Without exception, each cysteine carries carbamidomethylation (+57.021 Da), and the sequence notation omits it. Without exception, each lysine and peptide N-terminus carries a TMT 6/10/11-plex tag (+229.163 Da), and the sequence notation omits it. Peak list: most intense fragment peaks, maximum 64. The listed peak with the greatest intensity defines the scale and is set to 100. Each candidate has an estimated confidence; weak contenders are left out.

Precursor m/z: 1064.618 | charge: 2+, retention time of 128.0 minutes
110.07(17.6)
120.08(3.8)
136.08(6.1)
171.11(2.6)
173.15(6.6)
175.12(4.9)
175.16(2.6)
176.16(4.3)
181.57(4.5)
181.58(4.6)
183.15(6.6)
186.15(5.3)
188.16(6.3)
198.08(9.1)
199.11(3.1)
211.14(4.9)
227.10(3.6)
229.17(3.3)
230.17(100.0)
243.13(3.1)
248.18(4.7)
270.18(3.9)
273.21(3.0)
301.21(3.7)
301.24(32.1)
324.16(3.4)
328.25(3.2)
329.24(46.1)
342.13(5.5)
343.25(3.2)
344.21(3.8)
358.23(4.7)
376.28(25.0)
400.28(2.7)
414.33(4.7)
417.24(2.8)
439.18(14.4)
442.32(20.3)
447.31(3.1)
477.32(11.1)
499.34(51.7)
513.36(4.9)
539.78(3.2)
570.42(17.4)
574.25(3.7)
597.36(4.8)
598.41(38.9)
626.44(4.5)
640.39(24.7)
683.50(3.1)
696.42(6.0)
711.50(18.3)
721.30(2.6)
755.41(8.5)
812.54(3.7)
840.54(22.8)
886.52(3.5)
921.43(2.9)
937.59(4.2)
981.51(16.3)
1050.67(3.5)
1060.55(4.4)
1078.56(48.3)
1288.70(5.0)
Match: VIGVLEPLPPEDYTK (prob. 99%)
Modifications: only the fixed ones; Molecular formula: C94[13C]8H164N18[15N]2O28; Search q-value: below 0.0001; Protein: Elongation factor G, mitochondrial (Gfm1, Q8K0D5); Location: 552-566; Species: Mus musculus; Measured neutral mass: 2127.221 Da
Marked peaks:
110.07(17.6) = unknown
120.08(3.8) = unknown
136.08(6.1) = immonium Y
171.11(2.6) = internal IG
173.15(6.6) = unknown
175.12(4.9) = unknown
175.16(2.6) = unknown
176.16(4.3) = unknown
181.57(4.5) = unknown
181.58(4.6) = unknown
183.15(6.6) = internal PL-CO
186.15(5.3) = unknown
188.16(6.3) = unknown
198.08(9.1) = unknown
199.11(3.1) = internal EP-CO
211.14(4.9) = internal PL
227.10(3.6) = internal EP
229.17(3.3) = unknown
230.17(100.0) = tag ion
243.13(3.1) = internal LE
248.18(4.7) = unknown
270.18(3.9) = internal IGV
273.21(3.0) = unknown
301.21(3.7) = unknown
301.24(32.1) = a1
324.16(3.4) = internal PPE
328.25(3.2) = unknown
329.24(46.1) = b1
342.13(5.5) = internal PED
343.25(3.2) = unknown
344.21(3.8) = unknown
358.23(4.7) = unknown
376.28(25.0) = y1
400.28(2.7) = unknown
414.33(4.7) = a2
417.24(2.8) = unknown
439.18(14.4) = internal PPED
442.32(20.3) = b2
447.31(3.1) = unknown
477.32(11.1) = y2
499.34(51.7) = b3
513.36(4.9) = unknown
539.78(3.2) = y7^2+
570.42(17.4) = a4
574.25(3.7) = unknown
597.36(4.8) = unknown
598.41(38.9) = b4
626.44(4.5) = unknown
640.39(24.7) = y3
683.50(3.1) = a5
696.42(6.0) = unknown
711.50(18.3) = b5
721.30(2.6) = unknown
755.41(8.5) = y4
812.54(3.7) = a6
840.54(22.8) = b6
886.52(3.5) = unknown
921.43(2.9) = unknown
937.59(4.2) = b7
981.51(16.3) = y6
1050.67(3.5) = b8
1060.55(4.4) = y7-H2O
1078.56(48.3) = y7
1288.70(5.0) = y9

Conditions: The sample comes from Mus musculus. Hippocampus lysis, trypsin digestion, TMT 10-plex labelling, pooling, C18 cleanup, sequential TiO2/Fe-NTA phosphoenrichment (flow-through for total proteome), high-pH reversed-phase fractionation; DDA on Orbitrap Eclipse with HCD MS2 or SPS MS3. Sample details: strain: C57BL/6J background; material: hippocampus; time: postnatal day 20; extract: total proteome (phospho-enrichment flow-through), high-pH reversed-phase fraction; tmt mix: 5 control and 5 Ndr1/2 double knockout hippocampi; fraction: high-pH fraction 4. The sample was digested using trypsin. MS/MS on Orbitrap Eclipse, fragmentation by HCD.